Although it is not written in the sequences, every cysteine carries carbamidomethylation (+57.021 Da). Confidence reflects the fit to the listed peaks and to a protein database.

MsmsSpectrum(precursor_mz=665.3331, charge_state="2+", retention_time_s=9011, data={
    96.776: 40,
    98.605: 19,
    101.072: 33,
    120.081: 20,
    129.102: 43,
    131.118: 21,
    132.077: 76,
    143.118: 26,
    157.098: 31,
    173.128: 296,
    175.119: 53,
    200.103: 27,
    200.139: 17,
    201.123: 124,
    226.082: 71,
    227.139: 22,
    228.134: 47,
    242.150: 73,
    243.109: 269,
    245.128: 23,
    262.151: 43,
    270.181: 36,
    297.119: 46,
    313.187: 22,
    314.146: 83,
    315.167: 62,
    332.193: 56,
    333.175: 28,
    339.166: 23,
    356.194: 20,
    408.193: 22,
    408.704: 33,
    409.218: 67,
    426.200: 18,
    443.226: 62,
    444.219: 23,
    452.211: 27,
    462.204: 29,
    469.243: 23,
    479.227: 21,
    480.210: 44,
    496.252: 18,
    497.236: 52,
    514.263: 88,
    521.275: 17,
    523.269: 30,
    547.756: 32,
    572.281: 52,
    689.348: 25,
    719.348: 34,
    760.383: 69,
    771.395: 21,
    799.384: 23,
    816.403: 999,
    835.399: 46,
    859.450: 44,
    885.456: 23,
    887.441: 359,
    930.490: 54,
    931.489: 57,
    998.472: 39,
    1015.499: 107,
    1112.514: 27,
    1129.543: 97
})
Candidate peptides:
1. SLNQAPFYFSR (confidence 99%)
Modifications: none
Monoisotopic mass: 1328.6513 Da
Error: +0.2 ppm
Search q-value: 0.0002
Precursor neutral mass: 1328.652 Da
Residues whose order the peaks leave open: S1-L2
Assigned peaks:
101.072: immonium Q
120.081: immonium F
173.128: a2
175.119: y1
200.103: int. QA
200.139: int. LN-CO
201.123: b2
228.134: int. LN
243.109: int. NQ
245.128: y2-NH3
262.151: y2
314.146: int. NQA
315.167: b3
356.194: int. LNQ
408.193: int. PFY
408.704: y6^2+
409.218: y3
426.200: b4-NH3
443.226: b4
444.219: y7^2+
479.227: int. APFY
496.252: b5-H2O
497.236: b5-NH3
514.263: b5
572.281: y4
719.348: y5
799.384: y6-NH3
816.403: y6
887.441: y7
998.472: y8-NH3
1015.499: y8
1112.514: y9-NH3
1129.543: y9

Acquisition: Digested with trypsin. For these measurements the instrument was Q Exactive and fragmentation was done by HCD.